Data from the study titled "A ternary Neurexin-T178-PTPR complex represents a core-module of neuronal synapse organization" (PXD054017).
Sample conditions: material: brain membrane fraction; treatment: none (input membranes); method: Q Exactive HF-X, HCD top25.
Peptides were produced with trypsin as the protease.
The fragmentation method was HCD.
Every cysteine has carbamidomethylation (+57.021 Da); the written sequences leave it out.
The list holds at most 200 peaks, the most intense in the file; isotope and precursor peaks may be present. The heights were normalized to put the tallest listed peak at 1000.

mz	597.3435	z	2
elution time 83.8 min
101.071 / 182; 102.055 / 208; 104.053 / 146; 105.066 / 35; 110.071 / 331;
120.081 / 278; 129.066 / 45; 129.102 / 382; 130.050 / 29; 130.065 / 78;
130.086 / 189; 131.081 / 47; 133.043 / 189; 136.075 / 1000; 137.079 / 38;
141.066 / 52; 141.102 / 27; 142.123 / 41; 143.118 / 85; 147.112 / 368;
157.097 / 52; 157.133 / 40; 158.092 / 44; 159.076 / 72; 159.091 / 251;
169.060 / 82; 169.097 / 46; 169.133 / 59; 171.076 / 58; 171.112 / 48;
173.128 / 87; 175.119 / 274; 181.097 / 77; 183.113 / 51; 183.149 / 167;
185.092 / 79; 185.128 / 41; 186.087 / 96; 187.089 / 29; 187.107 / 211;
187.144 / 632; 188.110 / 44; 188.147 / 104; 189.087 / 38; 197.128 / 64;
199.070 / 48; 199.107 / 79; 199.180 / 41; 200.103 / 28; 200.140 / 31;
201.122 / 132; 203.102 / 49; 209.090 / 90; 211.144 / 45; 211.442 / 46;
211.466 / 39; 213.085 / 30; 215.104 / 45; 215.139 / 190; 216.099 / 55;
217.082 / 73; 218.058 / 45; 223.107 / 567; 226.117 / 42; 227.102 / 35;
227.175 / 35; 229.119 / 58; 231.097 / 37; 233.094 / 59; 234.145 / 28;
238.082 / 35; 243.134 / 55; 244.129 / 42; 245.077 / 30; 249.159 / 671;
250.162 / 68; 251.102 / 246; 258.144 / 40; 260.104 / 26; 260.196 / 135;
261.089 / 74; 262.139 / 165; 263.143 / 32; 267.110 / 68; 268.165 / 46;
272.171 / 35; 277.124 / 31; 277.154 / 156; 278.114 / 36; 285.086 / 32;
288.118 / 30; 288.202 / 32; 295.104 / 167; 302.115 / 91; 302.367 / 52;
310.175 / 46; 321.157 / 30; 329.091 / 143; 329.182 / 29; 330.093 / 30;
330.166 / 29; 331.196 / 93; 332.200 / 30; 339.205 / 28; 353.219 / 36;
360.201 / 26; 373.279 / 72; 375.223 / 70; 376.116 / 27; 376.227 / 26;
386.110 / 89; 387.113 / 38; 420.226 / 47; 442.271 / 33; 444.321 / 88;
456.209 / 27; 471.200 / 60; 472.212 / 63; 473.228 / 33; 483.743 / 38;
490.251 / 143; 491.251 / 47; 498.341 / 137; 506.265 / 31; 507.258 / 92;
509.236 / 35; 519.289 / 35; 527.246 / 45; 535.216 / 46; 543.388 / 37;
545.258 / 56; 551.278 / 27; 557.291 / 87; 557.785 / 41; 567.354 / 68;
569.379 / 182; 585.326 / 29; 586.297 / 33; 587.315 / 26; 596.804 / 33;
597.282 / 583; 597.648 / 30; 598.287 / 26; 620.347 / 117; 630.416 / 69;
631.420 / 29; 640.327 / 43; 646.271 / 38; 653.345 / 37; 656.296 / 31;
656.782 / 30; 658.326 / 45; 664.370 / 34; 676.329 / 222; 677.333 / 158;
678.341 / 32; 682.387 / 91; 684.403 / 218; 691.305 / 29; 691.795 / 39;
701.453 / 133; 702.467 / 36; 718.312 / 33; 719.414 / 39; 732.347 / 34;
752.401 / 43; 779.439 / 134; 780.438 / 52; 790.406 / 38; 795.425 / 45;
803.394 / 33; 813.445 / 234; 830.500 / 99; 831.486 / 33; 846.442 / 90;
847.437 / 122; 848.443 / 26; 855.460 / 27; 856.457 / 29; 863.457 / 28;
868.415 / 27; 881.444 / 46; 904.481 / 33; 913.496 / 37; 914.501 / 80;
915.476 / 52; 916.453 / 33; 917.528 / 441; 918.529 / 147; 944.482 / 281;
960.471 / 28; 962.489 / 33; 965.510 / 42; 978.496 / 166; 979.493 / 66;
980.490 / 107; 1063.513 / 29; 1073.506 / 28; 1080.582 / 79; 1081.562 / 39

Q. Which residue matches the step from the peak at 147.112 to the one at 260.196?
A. It works out to 113.084, which fits leucine or isoleucine (L/I) (residue mass 113.084).

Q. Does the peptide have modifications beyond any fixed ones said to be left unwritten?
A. None.

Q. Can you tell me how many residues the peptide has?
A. A total of 11 residues.

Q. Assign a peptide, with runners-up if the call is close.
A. LYSEASVALLK
Estimated confidence: 99%

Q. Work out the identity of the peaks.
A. immonium Y at 136.08, a2 at 249.16, y9 at 917.53, y1-H2O at 129.10, y1 at 147.11, immonium E at 102.06, y1-NH3 at 130.09, b2 at 277.15, y9 iso1 at 918.53, y2 at 260.20, y7 at 701.45, y8 at 830.50, y4 at 444.32, y10 at 1080.58, y3 at 373.28, y6 at 630.42, a2 iso1 at 250.16, int ASV at 258.14, immonium Y iso1 at 137.08, y5 at 543.39, y7 iso1 at 702.47, b7-H2O at 732.35, b8-H2O at 803.39, int SEA at 288.12, int ASVA at 329.18, y6 iso1 at 631.42
Looks chimeric with: EGCGIWDIDK, 2+, precursor 596.77. Ions: y2 at 262.14, y3 at 375.22, y4 at 490.25, y5 at 676.33, y7 at 846.44